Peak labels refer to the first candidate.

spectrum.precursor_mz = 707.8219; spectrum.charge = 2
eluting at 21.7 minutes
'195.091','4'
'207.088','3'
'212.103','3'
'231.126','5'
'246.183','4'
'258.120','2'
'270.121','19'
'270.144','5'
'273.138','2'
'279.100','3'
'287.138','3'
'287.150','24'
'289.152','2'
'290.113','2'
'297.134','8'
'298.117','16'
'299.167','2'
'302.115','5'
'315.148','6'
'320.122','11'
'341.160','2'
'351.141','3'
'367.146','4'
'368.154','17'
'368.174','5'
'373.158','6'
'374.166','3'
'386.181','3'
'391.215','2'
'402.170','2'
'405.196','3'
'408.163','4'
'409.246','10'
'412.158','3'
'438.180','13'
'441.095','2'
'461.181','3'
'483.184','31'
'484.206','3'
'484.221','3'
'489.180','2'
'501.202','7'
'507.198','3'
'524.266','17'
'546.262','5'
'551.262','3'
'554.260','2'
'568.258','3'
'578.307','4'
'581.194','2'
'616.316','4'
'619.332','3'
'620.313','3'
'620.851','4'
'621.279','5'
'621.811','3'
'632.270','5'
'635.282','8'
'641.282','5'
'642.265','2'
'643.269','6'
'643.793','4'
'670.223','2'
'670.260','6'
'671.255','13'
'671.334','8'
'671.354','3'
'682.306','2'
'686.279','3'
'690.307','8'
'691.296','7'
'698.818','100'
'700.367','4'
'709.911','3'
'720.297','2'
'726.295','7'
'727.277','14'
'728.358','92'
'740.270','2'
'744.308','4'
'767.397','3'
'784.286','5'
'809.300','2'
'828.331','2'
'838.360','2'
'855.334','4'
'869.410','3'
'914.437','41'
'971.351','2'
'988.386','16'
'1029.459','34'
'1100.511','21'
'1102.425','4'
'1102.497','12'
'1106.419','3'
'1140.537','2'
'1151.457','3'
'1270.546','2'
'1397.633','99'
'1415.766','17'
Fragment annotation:
* 246.183 = y2
* 409.246 = y3
* 524.266 = y4
* 671.334 = y5
* 728.358 = y6
* 914.437 = y7
* 1029.459 = y8
* 1100.511 = y9
* 643.793 = y10²⁺
* 315.148 = b2
* 386.181 = b3
* 501.202 = b4
* 744.308 = b6
* 635.282 = y10-NH3²⁺
* 297.134 = b2-H2O
* 298.117 = b2-NH3
* 368.174 = b3-H2O
* 670.260 = b5-NH3
* 726.295 = b6-H2O
* 727.277 = b6-NH3
* 988.386 = b8-H2O
* 1151.457 = b9-H2O
* 287.150 = a2
* 698.818 = precursor-H2O²⁺
* 258.120 = internal-WA
* 302.115 = internal-DW
* 320.122 = internal-GFD
* 483.184 = internal-GFDY
ID: QWADWGFDYVK
Match confidence: confident
Monoisotopic mass: 1413.6354 Da; Precursor error: -4.3 ppm; Explained intensity: 55%; Backbone bonds with an ion: 9 of 10; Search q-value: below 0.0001; Observed mass: 1413.629 Da; Order taken from the database: V10-K11

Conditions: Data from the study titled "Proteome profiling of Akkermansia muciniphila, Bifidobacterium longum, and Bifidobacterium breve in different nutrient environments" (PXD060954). Biological source: Akkermansia muciniphila ATCC BAA-835. Recorded for this sample: strain: ATCC BAA-835; treatment: monoculture; medium: BHI base medium; material: cell pellet; time: 24 h. The digest was prepared with trypsin. MS/MS acquired on timsTOF Pro.